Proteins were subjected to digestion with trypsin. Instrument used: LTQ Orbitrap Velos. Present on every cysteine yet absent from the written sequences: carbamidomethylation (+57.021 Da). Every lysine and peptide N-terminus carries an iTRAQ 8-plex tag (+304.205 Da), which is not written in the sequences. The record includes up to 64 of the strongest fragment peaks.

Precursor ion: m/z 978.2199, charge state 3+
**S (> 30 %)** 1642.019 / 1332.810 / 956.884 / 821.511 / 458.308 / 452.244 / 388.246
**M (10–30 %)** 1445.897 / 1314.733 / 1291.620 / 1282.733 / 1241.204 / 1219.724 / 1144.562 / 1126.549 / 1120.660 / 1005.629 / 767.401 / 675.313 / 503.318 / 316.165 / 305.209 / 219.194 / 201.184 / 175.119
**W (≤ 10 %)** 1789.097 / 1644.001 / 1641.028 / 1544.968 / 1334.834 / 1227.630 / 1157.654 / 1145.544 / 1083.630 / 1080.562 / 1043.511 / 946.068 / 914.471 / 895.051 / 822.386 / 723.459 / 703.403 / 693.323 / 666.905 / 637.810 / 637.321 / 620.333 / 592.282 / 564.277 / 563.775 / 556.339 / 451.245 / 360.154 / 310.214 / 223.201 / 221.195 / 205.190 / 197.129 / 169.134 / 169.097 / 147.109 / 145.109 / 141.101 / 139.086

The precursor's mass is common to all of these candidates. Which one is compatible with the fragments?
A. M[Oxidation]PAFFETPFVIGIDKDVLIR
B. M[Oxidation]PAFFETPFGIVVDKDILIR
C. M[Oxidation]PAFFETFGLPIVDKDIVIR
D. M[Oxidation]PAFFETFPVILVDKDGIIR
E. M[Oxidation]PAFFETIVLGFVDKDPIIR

Chosen: D (M[Oxidation]PAFFETFPVILVDKDGIIR).

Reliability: very high, 99%
Assignments:
141.101 → int(PA-28)
169.097 → int(PA)
169.134 → int(PV-28)
175.119 → y1
197.129 → int(PV)
305.209 → cleaved tag
310.214 → int(PVI)
316.165 → int(PAF)
452.244 → b1
458.308 → y4
503.318 → y6(2+)
556.339 → b3-64
620.333 → b3
666.905 → y9(2+)
693.323 → int(PAFFET)
703.403 → b4-64
723.459 → y10(2+)
767.401 → b4
821.511 → y12(2+)
895.051 → y13(2+)
914.471 → b5
956.884 → precursor-64(3+)
1005.629 → y6
1043.511 → b6
1080.562 → b7-64
1083.630 → y16(2+)
1120.660 → y7
1126.549 → b7-18
1144.562 → b7
1219.724 → y8
1227.630 → b8-64
1241.204 → y19(2+)
1291.620 → b8
1314.733 → b18-17(2+)
1332.810 → y9
1445.897 → y10
1544.968 → y11
1642.019 → y12
1789.097 → y13